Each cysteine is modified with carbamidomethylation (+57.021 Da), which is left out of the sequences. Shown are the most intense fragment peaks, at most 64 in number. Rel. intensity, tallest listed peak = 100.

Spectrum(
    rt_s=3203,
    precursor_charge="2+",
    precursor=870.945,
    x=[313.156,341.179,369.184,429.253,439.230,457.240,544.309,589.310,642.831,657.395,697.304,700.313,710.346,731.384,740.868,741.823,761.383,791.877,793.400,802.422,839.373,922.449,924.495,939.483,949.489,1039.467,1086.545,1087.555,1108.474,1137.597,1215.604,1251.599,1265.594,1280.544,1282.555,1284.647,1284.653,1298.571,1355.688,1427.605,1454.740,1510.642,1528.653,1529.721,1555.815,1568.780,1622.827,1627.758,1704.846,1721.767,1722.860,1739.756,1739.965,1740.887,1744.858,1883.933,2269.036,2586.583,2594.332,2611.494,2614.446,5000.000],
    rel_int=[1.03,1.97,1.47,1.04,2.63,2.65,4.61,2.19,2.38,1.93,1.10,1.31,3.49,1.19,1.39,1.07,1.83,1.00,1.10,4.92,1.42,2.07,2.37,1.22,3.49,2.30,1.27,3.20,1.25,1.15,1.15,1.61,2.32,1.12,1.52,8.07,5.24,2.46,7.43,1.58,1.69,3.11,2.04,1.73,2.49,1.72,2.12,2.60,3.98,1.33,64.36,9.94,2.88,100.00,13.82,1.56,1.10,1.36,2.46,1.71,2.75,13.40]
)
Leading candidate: QGTVAPTHFNVIWDR (90%)
Modified residues: none; Formula: C79H117N23O22; Calculated mass: 1739.8744 Da; Share of listed intensity explained: 44%; Backbone bonds with an ion: 8 of 14; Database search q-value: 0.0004; Observed mass: 1739.875 Da
Peak identities: 369.184 is b4-NH3; 439.230 is b5-H2O; 457.240 is b5; 589.310 is y4; 642.831 is y10²⁺; 802.422 is y6; 922.449 is b9-NH3; 939.483 is b9; 949.489 is y7; 1086.545 is y8; 1284.647 is y10; 1355.688 is y11; 1454.740 is y12; 1555.815 is y13; 1740.887 is prec

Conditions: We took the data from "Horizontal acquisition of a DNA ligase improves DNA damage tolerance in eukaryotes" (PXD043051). Origin (species): Adineta vaga. Conditions of this sample: material: whole animal soluble protein extract. Digestion of the proteins employed trypsin. Analysis was carried out on timsTOF Pro.